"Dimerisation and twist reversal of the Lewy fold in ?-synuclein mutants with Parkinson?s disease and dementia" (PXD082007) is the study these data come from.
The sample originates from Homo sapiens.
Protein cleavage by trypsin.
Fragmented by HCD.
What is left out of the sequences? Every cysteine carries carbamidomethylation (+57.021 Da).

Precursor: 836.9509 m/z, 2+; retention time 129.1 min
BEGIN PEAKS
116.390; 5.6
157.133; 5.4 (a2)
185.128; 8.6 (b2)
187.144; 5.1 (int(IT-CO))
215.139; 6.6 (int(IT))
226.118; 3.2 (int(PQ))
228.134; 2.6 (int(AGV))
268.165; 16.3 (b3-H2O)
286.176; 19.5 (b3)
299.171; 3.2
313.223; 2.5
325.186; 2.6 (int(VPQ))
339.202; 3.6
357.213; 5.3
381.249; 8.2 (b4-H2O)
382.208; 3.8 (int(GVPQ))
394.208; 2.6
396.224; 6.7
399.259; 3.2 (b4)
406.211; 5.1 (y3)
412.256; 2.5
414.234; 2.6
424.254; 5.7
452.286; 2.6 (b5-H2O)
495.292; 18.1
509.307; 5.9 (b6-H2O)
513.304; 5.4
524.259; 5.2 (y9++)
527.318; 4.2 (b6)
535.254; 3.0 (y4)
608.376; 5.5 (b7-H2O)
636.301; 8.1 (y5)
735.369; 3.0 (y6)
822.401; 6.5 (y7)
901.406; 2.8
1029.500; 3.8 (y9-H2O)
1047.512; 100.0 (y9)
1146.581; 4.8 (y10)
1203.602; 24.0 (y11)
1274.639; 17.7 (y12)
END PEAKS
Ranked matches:
  AITIAGVPQSVTECVK | 0.99
Elemental formula: C72H125N19O24S | Calculated mass: 1671.8866 Da | Precursor error: +0.4 ppm | Backbone bonds with an ion: 11 of 15 | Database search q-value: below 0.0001 | Source protein: Poly(rC)-binding protein 1 (PCBP1, Q15365) | Residues whose order the peaks leave open: A1-I2, P8-Q9, C14-K16